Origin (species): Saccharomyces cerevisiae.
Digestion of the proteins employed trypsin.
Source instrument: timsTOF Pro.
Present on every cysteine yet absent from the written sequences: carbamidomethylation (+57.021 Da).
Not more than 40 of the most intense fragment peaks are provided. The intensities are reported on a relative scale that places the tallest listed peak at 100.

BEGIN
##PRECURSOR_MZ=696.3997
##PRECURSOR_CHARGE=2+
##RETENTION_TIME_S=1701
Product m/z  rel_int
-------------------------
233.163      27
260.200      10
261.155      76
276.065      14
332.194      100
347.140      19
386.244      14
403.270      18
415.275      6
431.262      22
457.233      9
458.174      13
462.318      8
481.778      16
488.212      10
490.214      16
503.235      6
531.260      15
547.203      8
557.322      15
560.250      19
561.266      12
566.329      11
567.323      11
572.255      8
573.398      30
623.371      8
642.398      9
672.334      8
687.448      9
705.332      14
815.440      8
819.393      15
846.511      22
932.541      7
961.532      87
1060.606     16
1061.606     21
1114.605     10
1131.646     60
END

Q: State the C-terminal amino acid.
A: Lysine, K.

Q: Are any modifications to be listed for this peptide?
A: None to report.

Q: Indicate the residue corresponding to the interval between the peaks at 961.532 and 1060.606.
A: Gap of 99.074 observed, consistent with residue mass 99.068 for valine (V).

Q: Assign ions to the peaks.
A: 260.200 -> y2 +LK; 573.398 -> y5 +ISI; 846.511 -> y7 +CL; 961.532 -> y8 +D; 1060.606 -> y9 +V; 1131.646 -> y10 +A; 566.329 -> y10^2; 261.155 -> b2 +FL; 332.194 -> b3 +A; 431.262 -> b4 +V; 819.393 -> b7 +DCL; 557.322 -> y10-H2O^2; 1114.605 -> b10-H2O; 233.163 -> a2; 403.270 -> a4; 276.065 -> int(DC)

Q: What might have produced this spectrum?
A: FLAVDCLISILK, probability 99%

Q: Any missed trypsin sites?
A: It has none.

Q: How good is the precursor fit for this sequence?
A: The deviation from the calculated m/z of 696.4020 is -3.3 ppm.